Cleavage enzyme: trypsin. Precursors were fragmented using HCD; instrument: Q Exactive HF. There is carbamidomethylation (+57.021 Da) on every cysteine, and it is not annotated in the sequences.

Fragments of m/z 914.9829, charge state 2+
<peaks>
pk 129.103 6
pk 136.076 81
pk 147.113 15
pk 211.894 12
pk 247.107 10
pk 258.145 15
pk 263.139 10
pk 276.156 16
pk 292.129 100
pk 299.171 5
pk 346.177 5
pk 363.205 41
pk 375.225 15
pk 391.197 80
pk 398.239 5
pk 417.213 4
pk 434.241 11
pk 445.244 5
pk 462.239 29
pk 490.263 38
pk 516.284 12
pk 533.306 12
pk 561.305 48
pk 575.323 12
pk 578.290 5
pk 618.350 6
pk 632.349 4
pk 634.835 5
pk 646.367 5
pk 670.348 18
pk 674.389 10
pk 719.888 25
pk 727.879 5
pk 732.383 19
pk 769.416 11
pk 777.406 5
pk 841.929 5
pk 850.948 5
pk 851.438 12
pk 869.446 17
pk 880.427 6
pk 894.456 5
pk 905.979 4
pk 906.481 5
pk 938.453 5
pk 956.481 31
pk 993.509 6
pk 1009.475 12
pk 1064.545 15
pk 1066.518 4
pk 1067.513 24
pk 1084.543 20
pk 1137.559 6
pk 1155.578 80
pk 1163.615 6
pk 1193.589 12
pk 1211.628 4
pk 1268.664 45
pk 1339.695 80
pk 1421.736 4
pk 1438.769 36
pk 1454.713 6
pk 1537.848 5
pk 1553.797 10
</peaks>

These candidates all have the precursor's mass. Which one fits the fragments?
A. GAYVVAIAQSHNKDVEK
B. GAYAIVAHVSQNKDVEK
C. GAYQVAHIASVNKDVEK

GAYVVAIAQSHNKDVEK, listed as A. The b and y ions that match come to 29 for A, 19 for B and 17 for C.

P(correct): 99%
Assignments: 129.103 y(1)-H2O, 136.076 Y immonium, 147.113 y(1), 258.145 y(2)-H2O, 263.139 int YV, 276.156 y(2), 292.129 b(3), 363.205 a(4), 375.225 y(3), 391.197 b(4), 490.263 b(5), 533.306 a(6), 561.305 b(6), 578.290 y(10)++, 618.350 y(5), 634.835 y(11)++, 670.348 b(13)++, 674.389 b(7), 719.888 y(13)++, 727.879 b(14)++, 732.383 y(6), 769.416 y(14)++, 777.406 b(15)++, 841.929 b(16)++, 850.948 y(15)++, 851.438 y(7)-H2O, 869.446 y(7), 905.979 precursor-H2O++, 906.481 precursor-NH3++, 956.481 y(8), 1066.518 y(9)-H2O, 1067.513 y(9)-NH3, 1084.543 y(9), 1137.559 y(10)-H2O, 1155.578 y(10), 1193.589 b(12)-H2O, 1211.628 b(12), 1268.664 y(11), 1339.695 b(13), 1421.736 y(13)-NH3, 1438.769 y(13), 1537.848 y(14), 1553.797 b(15)